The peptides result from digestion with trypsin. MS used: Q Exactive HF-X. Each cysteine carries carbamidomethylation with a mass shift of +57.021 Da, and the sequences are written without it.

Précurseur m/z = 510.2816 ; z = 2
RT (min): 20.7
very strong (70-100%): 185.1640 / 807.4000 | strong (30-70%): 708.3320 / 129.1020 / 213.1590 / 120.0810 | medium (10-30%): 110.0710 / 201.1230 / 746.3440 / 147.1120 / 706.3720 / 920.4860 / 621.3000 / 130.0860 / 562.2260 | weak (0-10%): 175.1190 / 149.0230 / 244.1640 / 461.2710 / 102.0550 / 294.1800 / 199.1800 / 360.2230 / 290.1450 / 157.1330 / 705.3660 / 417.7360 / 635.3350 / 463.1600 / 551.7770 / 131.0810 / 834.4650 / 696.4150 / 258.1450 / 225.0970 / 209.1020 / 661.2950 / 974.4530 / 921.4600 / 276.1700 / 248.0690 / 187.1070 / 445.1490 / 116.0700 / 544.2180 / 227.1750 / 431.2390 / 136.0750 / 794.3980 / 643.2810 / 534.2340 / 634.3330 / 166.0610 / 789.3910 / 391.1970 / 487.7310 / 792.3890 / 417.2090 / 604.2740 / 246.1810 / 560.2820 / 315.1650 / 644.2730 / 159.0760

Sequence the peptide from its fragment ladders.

The neutral mass calculated from the precursor m/z 510.2816 and charge 2+ is 1018.549 Da.

y series, read from the C-terminus, beginning at water plus a proton (19.018):
y1 147.1120: +128.0942 = K
y2 246.1810: +99.0690 = V
y3 360.2230: +114.0420 = N
y4 461.2710: +101.0480 = T
y5 621.3000: +160.0290 = C(+57.02)
y6 708.3320: +87.0320 = S
y7 807.4000: +99.0680 = V
y8 920.4860: +113.0860 = L/I
Remainder from the last y ion to MH+: 99.07 = V

The assignment is VLVSCTNVK, and calculation gives its mass as 1018.548 Da. Telling L from I takes more than these masses.

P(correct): 0.99
Interpreted peaks: 129.10 (y1-H2O) | 130.09 (y1-NH3) | 147.11 (y1) | 185.16 (a2) | 187.11 (VS internal) | 213.16 (b2) | 246.18 (y2) | 248.07 (SC internal) | 315.17 (TNV internal) | 360.22 (y3) | 461.27 (y4) | 463.16 (SCTN internal) | 604.27 (y5-NH3) | 621.30 (y5) | 708.33 (y6) | 789.39 (y7-H2O) | 807.40 (y7) | 920.49 (y8)